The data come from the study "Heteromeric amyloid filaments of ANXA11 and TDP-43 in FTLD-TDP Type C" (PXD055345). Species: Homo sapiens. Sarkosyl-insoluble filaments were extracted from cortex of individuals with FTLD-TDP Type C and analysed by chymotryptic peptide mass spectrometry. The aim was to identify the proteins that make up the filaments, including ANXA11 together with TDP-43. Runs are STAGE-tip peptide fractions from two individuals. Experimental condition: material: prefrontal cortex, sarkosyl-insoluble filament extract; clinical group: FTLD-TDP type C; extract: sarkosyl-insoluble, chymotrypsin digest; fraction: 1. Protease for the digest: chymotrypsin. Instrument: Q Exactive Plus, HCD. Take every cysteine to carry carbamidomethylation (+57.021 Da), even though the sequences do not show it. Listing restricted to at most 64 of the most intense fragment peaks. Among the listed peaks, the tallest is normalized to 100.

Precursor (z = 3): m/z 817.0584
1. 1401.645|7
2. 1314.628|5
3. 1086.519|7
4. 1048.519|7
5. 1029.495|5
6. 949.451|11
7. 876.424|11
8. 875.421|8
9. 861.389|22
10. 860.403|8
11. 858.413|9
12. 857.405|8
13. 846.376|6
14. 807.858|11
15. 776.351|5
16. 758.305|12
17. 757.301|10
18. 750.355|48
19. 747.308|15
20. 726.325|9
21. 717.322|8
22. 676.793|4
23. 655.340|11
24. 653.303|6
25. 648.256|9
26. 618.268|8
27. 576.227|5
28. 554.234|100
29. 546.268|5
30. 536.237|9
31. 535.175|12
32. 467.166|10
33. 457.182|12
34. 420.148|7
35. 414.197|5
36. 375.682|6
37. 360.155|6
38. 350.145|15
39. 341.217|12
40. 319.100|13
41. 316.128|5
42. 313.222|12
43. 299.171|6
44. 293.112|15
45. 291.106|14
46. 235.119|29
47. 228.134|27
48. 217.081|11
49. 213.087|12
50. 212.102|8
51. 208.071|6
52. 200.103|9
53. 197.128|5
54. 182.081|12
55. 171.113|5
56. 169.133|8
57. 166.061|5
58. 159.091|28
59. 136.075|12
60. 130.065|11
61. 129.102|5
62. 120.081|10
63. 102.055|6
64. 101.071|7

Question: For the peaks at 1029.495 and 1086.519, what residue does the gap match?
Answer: Measured gap 57.024 versus residue mass 57.021: a match to glycine (G).

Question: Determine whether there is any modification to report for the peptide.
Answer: Negative.

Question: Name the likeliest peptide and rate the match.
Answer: GGLIQDAPNYGWEVAQPVPHDW, probability 99%

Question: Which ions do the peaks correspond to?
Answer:
* 457.182 = y3
* 554.234 = y4
* 653.303 = y5
* 750.355 = y6
* 375.682 = y6++
* 949.451 = y8
* 1048.519 = y9
* 228.134 = b3
* 341.217 = b4
* 655.340 = b7
* 1029.495 = b10
* 1086.519 = b11
* 1401.645 = b13
* 860.403 = y7-H2O
* 861.389 = y7-NH3
* 313.222 = a4
* 169.133 = PV-CO internal
* 171.113 = GL internal
* 197.128 = PV internal
* 200.103 = AQ internal
* 212.102 = PN internal
* 235.119 = PH internal
* 299.171 = VAQ internal
* 316.128 = WE internal
* 350.145 = PHD internal
* 546.268 = PVPHD internal
* 618.268 = PNYGW internal
* 747.308 = PNYGWE internal
* 101.071 = immonium Q
* 102.055 = immonium E
* 136.075 = immonium Y
* 159.091 = immonium W

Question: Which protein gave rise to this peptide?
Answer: Thioredoxin reductase 2, mitochondrial (TXNRD2, Q9NNW7), residues 104 to 125.

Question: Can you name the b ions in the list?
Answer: b3, b4, b7, b10, b11 and b13.

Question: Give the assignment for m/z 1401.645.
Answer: What appears at m/z 1401.645 is b13, namely the first 13 residues (GGLIQDAPNYGWE), charge 1+.